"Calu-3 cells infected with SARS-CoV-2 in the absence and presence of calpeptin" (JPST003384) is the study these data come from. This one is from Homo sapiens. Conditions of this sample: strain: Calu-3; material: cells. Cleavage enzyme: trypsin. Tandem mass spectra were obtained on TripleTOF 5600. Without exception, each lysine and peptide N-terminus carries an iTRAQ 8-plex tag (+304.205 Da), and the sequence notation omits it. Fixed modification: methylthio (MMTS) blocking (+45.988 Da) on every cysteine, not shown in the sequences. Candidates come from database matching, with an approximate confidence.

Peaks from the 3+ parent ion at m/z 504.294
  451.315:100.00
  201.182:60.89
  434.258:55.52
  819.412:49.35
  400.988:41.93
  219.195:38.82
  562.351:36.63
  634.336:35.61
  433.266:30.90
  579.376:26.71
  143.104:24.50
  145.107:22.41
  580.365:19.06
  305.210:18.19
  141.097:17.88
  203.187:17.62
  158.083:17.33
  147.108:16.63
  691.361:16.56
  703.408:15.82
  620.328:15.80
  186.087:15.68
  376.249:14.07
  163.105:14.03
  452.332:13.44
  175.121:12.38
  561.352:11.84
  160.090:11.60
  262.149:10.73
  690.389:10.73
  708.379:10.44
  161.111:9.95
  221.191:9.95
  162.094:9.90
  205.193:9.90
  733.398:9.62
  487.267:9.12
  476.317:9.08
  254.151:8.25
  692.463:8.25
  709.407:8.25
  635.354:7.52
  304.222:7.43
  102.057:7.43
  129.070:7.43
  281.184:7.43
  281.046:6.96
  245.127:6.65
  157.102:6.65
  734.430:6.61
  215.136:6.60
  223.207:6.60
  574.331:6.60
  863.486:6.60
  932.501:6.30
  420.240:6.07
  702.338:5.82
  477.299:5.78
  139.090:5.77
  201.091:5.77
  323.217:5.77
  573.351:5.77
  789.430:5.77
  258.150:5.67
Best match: EAEGQLQK, probability 98%
Molecular formula: C51[13C]14H111N17[15N]2O21; Monoisotopic mass: 1509.8612 Da; Matched intensity: 33%; Bonds covered: 6 of 7; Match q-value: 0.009; From protein: Plectin (PLEC, Q15149); Organism: Homo sapiens; Neutral mass: 1509.860 Da
Peak identities: 434.258 = b1, 451.315 = y1, 477.299 = a2, 562.351 = y2-NH3, 579.376 = y2, 634.336 = b3, 691.361 = b4, 692.463 = y3, 819.412 = b5, 932.501 = b6